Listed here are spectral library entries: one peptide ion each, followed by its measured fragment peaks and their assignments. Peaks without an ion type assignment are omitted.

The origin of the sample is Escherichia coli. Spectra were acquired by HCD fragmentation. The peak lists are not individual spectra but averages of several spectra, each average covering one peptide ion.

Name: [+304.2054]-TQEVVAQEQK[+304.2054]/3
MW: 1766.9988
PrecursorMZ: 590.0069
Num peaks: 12
101.072 28 imm. Q
102.056 22 imm. E
305.211 26 cleaved tag
406.260 16 b1
451.317 53 y1
534.320 27 b2
562.354 23 y2-NH3
579.378 15 y2
663.362 100 b3
708.422 16 y3
762.430 64 b4
861.500 25 b5
Assignment confidence: secure, 99%

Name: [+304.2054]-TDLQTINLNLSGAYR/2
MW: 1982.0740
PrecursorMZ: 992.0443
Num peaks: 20
136.077 18 imm. Y
175.121 56 y1
228.135 13 internal IN
305.212 22 cleaved tag
406.261 20 b1
521.289 100 b2
553.277 13 y5
634.374 18 b3
762.435 23 b4
780.409 16 y7
863.477 14 b5
893.492 13 y8
983.046 15 parent-H2O(2+)
983.547 29 parent-NH3(2+)
1007.535 23 y9
1120.619 16 y10
1221.671 25 y11
1349.723 21 y12
1462.823 45 y13
1577.838 21 y14
Assignment confidence: secure, 99%

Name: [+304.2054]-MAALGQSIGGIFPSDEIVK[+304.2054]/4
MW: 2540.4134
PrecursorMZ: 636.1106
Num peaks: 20
101.072 11 imm. Q
102.056 12 imm. E
186.089 11 internal GQ
228.136 22 internal IGG
282.111 10 internal PSD-H2O
300.122 26 internal PSD
305.212 19 cleaved tag
429.166 32 internal PSDE
436.254 26 b1
451.320 100 y1
507.292 28 b2
550.391 64 y2
578.330 62 b3
691.415 35 b4
748.441 17 b5
876.498 13 b6
945.519 20 b7-H2O
963.530 16 b7
1091.632 12 y7
1190.662 10 b10
Assignment confidence: secure, 99%

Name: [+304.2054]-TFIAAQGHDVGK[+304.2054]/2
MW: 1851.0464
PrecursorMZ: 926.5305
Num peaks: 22
110.072 32 imm. H
305.210 49 cleaved tag
406.259 78 b1
451.317 45 y1
508.340 73 y2
525.332 37 a2
535.317 30 b2-H2O
553.328 100 b2
607.408 63 y3
623.329 31 b9(2+)
638.416 32 a3
666.412 79 b3
722.436 39 y4
737.448 64 b4
808.491 36 b5
916.516 50 y6
936.550 31 b6
993.568 23 b7
1115.609 27 y8
1186.652 47 y9
1245.659 36 b9
1446.801 29 y11
Assignment confidence: secure, 99%

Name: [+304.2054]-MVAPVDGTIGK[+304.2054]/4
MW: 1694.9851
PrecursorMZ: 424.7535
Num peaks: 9
104.054 22 imm. M
305.211 29 cleaved tag
312.156 37 internal PVD
436.252 100 b1
451.318 37 y1
508.339 99 y2
535.321 60 b2
606.358 65 b3
621.423 12 y3
Assignment confidence: secure, 99%